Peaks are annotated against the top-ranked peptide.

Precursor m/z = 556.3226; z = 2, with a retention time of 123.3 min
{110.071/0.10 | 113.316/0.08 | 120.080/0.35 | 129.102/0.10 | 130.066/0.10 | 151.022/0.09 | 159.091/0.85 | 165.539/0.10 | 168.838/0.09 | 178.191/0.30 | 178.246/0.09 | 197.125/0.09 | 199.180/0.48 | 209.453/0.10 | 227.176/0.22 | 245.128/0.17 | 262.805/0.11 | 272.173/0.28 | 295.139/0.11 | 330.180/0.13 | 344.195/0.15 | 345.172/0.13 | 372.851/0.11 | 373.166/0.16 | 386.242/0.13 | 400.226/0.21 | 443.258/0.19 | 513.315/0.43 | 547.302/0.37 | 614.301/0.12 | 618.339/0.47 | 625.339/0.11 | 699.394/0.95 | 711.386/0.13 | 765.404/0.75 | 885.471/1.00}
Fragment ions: 272.17 = y2 +PR, 400.23 = y3 +Q, 513.32 = y4 +L, 699.39 = y5 +W, 885.47 = y6 +W, 227.18 = b2 +LL, 199.18 = a2, 345.17 = WW-CO internal, 373.17 = WW internal, 159.09 = imm W
Matches: {"LLWWLQPR": "99%"}
Chemical formula: C56H82N14O10
Calculated mass: 1110.6338 Da
Share of listed intensity explained: 50%
Cleavages seen: 5 of 7
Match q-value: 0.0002
From protein: Metallophosphoesterase 1 (MPPE1, Q53F39)
Protein's organism: Homo sapiens
Measured neutral mass: 1110.631 Da
Stretches of unproven order: P7-R8

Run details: The sample under study is from Homo sapiens. Conditions of this sample: material: retinal pigment epithelium, organelle-enriched fraction; clinical group: no AMD (Minnesota Grading System stage 1). Proteins were digested with trypsin. Mass spectrometer: Orbitrap Fusion Lumos.